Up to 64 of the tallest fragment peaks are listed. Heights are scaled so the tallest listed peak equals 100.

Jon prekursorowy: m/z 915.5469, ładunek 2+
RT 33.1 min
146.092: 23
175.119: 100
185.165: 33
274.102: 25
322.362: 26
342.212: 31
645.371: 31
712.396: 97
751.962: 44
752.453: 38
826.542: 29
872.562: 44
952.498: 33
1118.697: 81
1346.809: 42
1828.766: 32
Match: VLDRLDFVLTSLVALR
Est. probability: 0.90
Other contenders: none close
Elemental formula: C84H144N22O23; Precursor error: +1.0 ppm; Intensity explained: 67%; Bond coverage: 5 of 15; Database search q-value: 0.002; Source protein: Regulator of microtubule dynamics protein 3 (RMDN3, Q96TC7); Order not fixed by the main ion series: V1-D3, L5-D6, F7-V8, L9-L15
Assignments:
146.092: 23 (unassigned)
175.119: 100 (y1+)
185.165: 33 (a2+)
274.102: 25 (unassigned)
322.362: 26 (unassigned)
342.212: 31 (y3-NH3+)
645.371: 31 (unassigned)
712.396: 97 (b6+)
751.962: 44 (y13++)
752.453: 38 (unassigned)
826.542: 29 (unassigned)
872.562: 44 (y8+)
952.498: 33 (unassigned)
1118.697: 81 (y10+)
1346.809: 42 (y12+)
1828.766: 32 (unassigned)

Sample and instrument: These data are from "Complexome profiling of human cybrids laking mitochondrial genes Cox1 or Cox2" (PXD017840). Sample species: Homo sapiens. Complexome profiling asks how mitochondrial respiratory chain complexes and supercomplexes depend on each other structurally. The sample: run type: fraction series; strain: 143B osteosarcoma-derived cybrid; genotype: lacking mitochondrial MT-CO1 (Cox1); extract: blue-native gel slice, in-gel tryptic digest; fraction: 36. The proteins were cleaved with trypsin. Recorded with HCD fragmentation (instrument: Q Exactive).